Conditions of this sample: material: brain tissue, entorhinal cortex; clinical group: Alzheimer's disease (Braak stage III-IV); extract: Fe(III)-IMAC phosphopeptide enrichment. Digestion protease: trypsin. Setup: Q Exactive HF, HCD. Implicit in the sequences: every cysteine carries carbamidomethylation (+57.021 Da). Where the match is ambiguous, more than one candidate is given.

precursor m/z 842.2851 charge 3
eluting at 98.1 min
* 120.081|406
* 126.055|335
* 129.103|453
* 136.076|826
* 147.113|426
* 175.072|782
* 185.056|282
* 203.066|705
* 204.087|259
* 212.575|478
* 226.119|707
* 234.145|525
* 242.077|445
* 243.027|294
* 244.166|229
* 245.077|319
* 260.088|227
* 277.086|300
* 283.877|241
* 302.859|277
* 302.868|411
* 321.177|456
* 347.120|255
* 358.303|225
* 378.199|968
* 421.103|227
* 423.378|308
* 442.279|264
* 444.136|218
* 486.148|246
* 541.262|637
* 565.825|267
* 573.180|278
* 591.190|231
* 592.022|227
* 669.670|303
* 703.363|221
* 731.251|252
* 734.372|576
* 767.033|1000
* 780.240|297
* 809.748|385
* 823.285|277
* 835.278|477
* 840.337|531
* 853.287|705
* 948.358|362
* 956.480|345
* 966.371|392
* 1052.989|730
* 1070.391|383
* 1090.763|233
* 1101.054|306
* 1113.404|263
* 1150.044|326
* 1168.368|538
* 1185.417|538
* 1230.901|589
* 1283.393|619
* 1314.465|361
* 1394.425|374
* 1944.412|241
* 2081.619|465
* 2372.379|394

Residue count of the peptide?
Number of residues: 22.

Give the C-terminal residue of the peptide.
K (lysine).

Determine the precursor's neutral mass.
Applying (m/z − 1.00728) × 3 yields 2523.833 Da.

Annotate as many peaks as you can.
147.113: y1 +K, 234.145: y2 +S, 321.177: y3 +S, 378.199: y4 +G, 541.262: y5 +Y, 823.285: y7 +S[+79.9663]D, 1168.368: y10 +DDD, 1283.393: y11 +D, 780.240: y13++ +M[+15.9949]E, 203.066: b2 +DS, 260.088: b3 +G, 347.120: b4 +S, 591.190: b6 +DE, 853.287: b8 +DF, 966.371: b9 +L, 1113.404: b10 +M[+15.9949], 129.103: y1-H2O, 840.337: y8-H3PO4, 1070.391: y10-H3PO4, 1185.417: y11-H3PO4, 1314.465: y12-H3PO4, 1394.425: y12-H2O, 731.251: y13-H3PO4++, 185.056: b2-H2O, 242.077: b3-H2O, 444.136: b5-H2O, 573.180: b6-H2O, 835.278: b8-H2O, 948.358: b9-H2O, 175.072: a2, 245.077: internal-DE, 277.086: internal-M[+15.9949]E, 120.081: F immonium, 136.076: Y immonium

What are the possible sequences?
DSGSDEDFLM[+15.9949]EDDDDS[+79.9663]DYGSSK
Confidence: 99%

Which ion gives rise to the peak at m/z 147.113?
m/z 147.113: y1, the last residue (K), charge 1+.

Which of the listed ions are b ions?
b2, b3, b4, b6, b8, b9 and b10.

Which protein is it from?
Nuclear ubiquitous casein and cyclin-dependent kinase substrate 1 (NUCKS1, Q9H1E3), residues 129 to 150.